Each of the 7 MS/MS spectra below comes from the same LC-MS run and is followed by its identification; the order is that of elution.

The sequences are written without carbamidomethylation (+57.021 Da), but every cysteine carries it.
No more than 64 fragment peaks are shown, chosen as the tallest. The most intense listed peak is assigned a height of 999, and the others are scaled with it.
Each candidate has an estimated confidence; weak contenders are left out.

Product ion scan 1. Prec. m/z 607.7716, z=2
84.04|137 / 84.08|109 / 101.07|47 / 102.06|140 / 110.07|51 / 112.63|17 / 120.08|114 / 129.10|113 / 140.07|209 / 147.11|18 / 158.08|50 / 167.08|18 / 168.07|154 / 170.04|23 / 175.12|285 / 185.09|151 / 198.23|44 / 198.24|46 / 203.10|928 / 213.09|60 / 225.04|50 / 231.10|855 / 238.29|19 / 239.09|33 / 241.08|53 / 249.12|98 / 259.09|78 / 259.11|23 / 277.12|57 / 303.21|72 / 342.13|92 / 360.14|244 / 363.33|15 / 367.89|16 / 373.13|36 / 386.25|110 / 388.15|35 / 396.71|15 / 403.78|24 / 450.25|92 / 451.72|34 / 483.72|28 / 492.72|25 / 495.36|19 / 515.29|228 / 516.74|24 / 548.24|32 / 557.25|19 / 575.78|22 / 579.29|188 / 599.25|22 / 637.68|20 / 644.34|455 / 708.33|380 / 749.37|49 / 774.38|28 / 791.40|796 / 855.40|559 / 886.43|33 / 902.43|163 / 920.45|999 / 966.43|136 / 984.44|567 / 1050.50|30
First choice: TEEFEEM[Oxidation]KR, near certain
Precursor error: +0.1 ppm | Share of listed intensity explained: 83% | Bonds covered: 8 of 8 | Order not shown by the fragments: none
Matched peaks:
  84.04 imm E-18
  84.08 imm K-17
  102.06 imm E
  120.08 imm F
  175.12 y1
  203.10 a2
  213.09 b2-18
  231.10 b2
  241.08 int(EE-18)
  249.12 int(EF-28)
  259.09 int(EE)
  259.11 int(EF-18)
  277.12 int(EF)
  303.21 y2
  342.13 b3-18
  360.14 b3
  386.25 y3-64
  450.25 y3
  483.72 y7-18^2
  492.72 y7^2
  515.29 y4-64
  548.24 y8-18^2
  557.25 y8^2
  575.78 precursor-64^2
  579.29 y4
  644.34 y5-64
  708.33 y5
  791.40 y6-64
  855.40 y6
  920.45 y7-64
  966.43 y7-18
  984.44 y7

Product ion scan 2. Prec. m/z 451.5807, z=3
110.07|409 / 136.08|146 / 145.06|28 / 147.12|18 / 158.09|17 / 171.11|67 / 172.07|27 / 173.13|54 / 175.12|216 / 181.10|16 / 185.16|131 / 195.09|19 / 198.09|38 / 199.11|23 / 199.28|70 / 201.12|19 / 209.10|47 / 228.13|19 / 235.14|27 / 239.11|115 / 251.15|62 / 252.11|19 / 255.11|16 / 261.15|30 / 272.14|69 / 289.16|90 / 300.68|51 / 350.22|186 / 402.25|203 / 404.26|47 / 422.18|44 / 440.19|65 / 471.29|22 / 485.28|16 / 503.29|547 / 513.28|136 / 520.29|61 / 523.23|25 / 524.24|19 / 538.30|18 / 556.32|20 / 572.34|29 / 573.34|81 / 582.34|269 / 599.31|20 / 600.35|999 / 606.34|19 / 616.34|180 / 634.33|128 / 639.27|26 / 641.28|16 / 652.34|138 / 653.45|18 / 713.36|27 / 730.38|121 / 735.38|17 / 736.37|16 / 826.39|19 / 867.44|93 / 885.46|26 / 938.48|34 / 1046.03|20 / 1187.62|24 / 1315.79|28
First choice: VIHTSNTPTLNR, near certain
Precursor error: -0.4 ppm | Share of listed intensity explained: 70% | Bonds covered: 8 of 11 | Order not shown by the fragments: V1-H3, T4-S5
Matched peaks:
  110.07 imm H
  158.09 y1-17
  171.11 int(TP-28)
  175.12 y1
  181.10 int(TP-18)
  185.16 a2
  199.11 int(TP)
  228.13 int(LN)
  239.11 int(HT)
  251.15 int(IH)
  272.14 y2-17
  289.16 y2
  300.68 y5^2
  350.22 b3
  402.25 y3
  440.19 int(HTSN)
  485.28 y4-18
  503.29 y4
  520.29 b5-18
  538.30 b5
  582.34 y5-18
  600.35 y5
  634.33 b6-18
  652.34 b6
  735.38 b7-18
  736.37 b7-17
Probable co-eluting peptide: ASGNYATVVAHNPDTKR (4+, m/z 450.98): y3 404.26, y5 616.34, y6 730.38, y7 867.44, y8 938.48

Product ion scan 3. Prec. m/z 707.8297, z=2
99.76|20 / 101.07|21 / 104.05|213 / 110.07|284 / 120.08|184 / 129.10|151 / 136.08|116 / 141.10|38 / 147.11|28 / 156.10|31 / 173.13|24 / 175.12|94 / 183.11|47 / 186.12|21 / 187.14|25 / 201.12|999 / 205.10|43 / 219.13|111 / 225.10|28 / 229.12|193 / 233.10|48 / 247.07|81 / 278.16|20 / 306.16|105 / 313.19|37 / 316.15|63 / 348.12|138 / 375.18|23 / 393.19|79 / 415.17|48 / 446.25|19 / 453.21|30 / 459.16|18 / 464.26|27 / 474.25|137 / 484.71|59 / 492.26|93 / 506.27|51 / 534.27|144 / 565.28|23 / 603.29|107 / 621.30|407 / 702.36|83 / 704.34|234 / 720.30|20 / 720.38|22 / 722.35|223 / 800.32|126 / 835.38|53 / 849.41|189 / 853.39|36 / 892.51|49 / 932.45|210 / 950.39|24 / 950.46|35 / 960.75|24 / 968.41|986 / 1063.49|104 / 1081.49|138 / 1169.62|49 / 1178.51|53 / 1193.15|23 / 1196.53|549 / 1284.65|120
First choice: DIPAHSVETMDLS, near certain
Precursor error: +0.2 ppm | Share of listed intensity explained: 59% | Bonds covered: 7 of 12 | Organism: Schistosoma mansoni | Order not shown by the fragments: D1-I2, P3-H5, V7-E8, L12-S13
Matched peaks:
  104.05 imm M
  110.07 imm H
  201.12 a2
  205.10 int(TM-28)
  219.13 y2
  225.10 int(HS)
  229.12 b2
  233.10 int(TM)
  247.07 int(MD)
  306.16 int(PAH)
  316.15 y3-18
  348.12 int(TMD)
  393.19 int(PAHS)
  453.21 int(HSVE)
  492.26 int(PAHSV)
  506.27 a5
  534.27 b5
  603.29 b6-18
  621.30 b6
  702.36 b7-18
  849.41 b8
  932.45 b9-18
  950.46 b9
  1063.49 b10-18
  1081.49 b10
  1178.51 b11-18
  1196.53 b11

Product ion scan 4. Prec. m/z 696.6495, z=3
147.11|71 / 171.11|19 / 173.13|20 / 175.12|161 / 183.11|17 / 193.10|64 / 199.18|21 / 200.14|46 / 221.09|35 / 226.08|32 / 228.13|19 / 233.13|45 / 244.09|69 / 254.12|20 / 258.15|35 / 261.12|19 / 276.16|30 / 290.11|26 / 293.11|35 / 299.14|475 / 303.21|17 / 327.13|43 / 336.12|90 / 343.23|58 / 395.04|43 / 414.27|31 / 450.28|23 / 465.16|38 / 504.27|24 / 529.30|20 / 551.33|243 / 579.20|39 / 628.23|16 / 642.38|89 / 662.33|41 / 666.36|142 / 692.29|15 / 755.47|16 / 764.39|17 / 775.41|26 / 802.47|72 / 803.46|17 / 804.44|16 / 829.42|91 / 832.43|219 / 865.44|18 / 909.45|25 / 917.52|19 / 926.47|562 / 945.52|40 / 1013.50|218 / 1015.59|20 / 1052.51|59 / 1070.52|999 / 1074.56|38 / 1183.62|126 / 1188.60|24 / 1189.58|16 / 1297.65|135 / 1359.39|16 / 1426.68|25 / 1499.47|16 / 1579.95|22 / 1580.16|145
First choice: YYDGYENIGSPYDTFKR, near certain
Precursor error: -0.3 ppm | Share of listed intensity explained: 74% | Bonds covered: 12 of 16 | Order not shown by the fragments: D3-E6
Matched peaks:
  171.11 int(IG)
  175.12 y1
  193.10 int(GY-28)
  200.14 int(NI-28)
  221.09 int(GY)
  226.08 int(EN-18)
  228.13 int(NI)
  233.13 int(PY-28)
  244.09 int(EN)
  258.15 int(IGS)
  261.12 int(PY)
  293.11 int(YE)
  299.14 a2
  303.21 y2
  327.13 b2
  336.12 int(YDG)
  450.28 y3
  465.16 int(DGYE)
  551.33 y4
  666.36 y5
  829.42 y6
  909.45 y7-17
  926.47 y7
  1013.50 y8
  1052.51 y9-18
  1070.52 y9
  1183.62 y10
  1297.65 y11

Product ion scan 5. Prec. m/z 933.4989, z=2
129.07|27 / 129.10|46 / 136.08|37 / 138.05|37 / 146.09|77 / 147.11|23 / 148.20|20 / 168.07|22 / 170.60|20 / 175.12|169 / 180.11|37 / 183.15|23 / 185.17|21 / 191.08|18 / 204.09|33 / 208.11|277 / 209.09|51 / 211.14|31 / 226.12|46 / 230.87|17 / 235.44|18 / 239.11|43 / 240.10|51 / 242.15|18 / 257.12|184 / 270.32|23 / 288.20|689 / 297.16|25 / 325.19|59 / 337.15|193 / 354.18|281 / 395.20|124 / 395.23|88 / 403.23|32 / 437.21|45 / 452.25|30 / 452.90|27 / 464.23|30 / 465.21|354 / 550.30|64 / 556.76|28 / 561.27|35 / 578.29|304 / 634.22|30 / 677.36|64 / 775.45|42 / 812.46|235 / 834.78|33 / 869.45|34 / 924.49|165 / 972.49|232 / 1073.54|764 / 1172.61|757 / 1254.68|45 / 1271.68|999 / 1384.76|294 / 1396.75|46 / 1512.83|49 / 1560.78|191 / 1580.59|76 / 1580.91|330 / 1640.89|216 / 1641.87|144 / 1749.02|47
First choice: QPQQIVVTCPAQIDIR, near certain
Precursor error: +0.2 ppm | Share of listed intensity explained: 78% | Bonds covered: 11 of 15 | Organism: Schistosoma mansoni | Order not shown by the fragments: Q1-P2, P10-I13
Matched peaks:
  175.12 y1
  208.11 b2-18
  209.09 b2-17
  226.12 b2
  242.15 int(QI)
  257.12 int(QQ)
  288.20 y2
  297.16 int(PAQ)
  337.15 b3-17
  354.18 b3
  403.23 y3
  464.23 b4-18
  465.21 b4-17
  578.29 b5-17
  677.36 b6-17
  775.45 b7-18
  812.46 y7
  924.49 precursor-18^2
  972.49 y8
  1073.54 y9
  1172.61 y10
  1271.68 y11
  1384.76 y12
  1512.83 y13
  1560.78 b14-18
  1640.89 y14

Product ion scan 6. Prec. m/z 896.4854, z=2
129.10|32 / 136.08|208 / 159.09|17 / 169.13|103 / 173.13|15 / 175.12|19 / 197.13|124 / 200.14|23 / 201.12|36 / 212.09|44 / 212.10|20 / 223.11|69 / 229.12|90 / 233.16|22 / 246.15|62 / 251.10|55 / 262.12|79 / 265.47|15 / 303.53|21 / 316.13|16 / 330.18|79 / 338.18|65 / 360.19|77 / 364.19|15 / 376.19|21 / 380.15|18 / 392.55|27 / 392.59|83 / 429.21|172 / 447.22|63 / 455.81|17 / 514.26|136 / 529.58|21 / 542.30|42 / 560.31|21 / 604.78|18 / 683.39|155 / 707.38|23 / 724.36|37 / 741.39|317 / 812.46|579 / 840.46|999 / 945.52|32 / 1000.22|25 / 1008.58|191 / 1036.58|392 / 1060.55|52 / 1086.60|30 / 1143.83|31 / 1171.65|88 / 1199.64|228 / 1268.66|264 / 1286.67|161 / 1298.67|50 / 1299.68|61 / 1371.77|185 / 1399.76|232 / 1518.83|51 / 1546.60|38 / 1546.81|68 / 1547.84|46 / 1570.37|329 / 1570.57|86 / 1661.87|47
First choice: RLEDLNVPVYSLFNI, near certain
Precursor error: -0.2 ppm | Share of listed intensity explained: 71% | Bonds covered: 8 of 14 | Organism: Schistosoma mansoni | Order not shown by the fragments: R1-D4, L5-N6, P8-V9, N14-I15
Matched peaks:
  136.08 imm Y
  169.13 int(VP-28)
  173.13 int(SL-28)
  197.13 int(VP)
  201.12 int(SL)
  223.11 int(YS-28)
  229.12 y2-17
  246.15 y2
  251.10 int(YS)
  262.12 int(FN)
  360.19 int(PVY)
  364.19 int(YSL)
  376.19 y3-17
  447.22 int(PVYS)
  514.26 b4
  560.31 int(PVYSL)
  707.38 int(PVYSLF)
  724.36 b6-17
  741.39 b6
  812.46 a7
  840.46 b7
  1008.58 a9
  1036.58 b9
  1171.65 a10
  1199.64 b10
  1268.66 b11-18
  1286.67 b11
  1399.76 b12
  1518.83 a13
  1546.81 b13

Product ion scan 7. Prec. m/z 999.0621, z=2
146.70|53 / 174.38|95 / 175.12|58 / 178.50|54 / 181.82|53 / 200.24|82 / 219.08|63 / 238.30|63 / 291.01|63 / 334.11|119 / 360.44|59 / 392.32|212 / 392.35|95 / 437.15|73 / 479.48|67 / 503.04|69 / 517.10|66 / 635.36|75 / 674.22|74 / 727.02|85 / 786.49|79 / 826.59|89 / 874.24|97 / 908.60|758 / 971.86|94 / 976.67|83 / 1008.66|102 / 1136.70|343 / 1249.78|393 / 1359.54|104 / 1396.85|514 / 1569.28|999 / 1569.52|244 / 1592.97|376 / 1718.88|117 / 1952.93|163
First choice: M[Oxidation]ADAPVFLEVPIPLLTVR, very likely
Precursor error: +1.5 ppm | Share of listed intensity explained: 43% | Bonds covered: 8 of 17 | Organism: Schistosoma mansoni | Order not shown by the fragments: M1-A2, P5-V6, E9-V10, P11-V17
Matched peaks:
  175.12 y1
  219.08 b2
  334.11 b3
  908.60 y8
  1136.70 y10
  1249.78 y11
  1396.85 y12
  1592.97 y14

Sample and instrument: Species of origin: Schistosoma mansoni. Adult worms perfused from mice at 45 days, fixed in RNAlater, microdissected; sonicated, RapiGest denaturation, reduction/alkylation, trypsin digestion; nano-LC-MS/MS DDA on Q Exactive HF, Orbitrap Fusion (CID/HCD) or Q Exactive (geLC). Experimental condition: material: esophageal fragment; time: adult, 45 days after mouse infection. The peptides result from digestion with trypsin.